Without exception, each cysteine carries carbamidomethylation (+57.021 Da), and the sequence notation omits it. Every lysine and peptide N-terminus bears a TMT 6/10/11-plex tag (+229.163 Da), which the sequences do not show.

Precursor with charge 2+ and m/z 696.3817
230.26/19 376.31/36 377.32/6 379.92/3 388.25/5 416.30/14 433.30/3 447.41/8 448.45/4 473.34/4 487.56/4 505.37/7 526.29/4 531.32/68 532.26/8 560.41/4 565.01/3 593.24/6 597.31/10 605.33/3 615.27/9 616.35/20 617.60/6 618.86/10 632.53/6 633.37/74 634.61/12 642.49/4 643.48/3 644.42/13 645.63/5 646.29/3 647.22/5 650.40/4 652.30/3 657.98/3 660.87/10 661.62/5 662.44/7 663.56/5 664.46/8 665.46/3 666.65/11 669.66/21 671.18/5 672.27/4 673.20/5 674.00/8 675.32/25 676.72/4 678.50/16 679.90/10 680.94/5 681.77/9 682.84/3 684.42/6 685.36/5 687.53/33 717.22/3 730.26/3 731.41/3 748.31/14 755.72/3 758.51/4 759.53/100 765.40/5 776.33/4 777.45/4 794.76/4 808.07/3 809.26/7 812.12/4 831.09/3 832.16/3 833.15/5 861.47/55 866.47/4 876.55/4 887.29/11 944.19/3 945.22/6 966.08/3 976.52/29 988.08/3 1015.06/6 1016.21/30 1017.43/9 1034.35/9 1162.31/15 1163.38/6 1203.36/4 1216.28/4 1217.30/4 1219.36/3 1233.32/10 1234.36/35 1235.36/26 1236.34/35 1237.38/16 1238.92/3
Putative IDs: {"WDLDQEK": "near certain, 99%"}
Modified residues: only the fixed ones
Formula: C57[13C]8H100N12[15N]2O19
Theoretical neutral mass: 1390.7498 Da
Precursor mass error: -0.7 ppm
Matched intensity: 43%
Bond coverage: 6 of 6
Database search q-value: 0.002
Protein match: Envoplakin (EVPL, Q92817)
Interpreted peaks:
y1	376.31
y2	505.37
y3	633.37
y4	748.31
y5	861.47
y6	976.52
b1	416.30
b2	531.32
b3	644.42
b4	759.53
a1	388.25
a3 or y3-NH3	616.35
precursor-H2O²⁺	687.53
y1+i	377.32
b2+i	532.26

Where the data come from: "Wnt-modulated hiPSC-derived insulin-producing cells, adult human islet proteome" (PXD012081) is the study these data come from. Sample species: Homo sapiens. Experimental condition: run type: fraction series; material: hiPSC-derived pancreatic endocrine cells and adult pancreatic islets (mixed in TMT pool); extract: basic pH reversed-phase peptide fraction. The digest was prepared with trypsin. The measurements used Orbitrap Fusion as the mass spectrometer and CID for fragmentation. Fragments were measured at unit resolution, so match them within 0.5 m/z.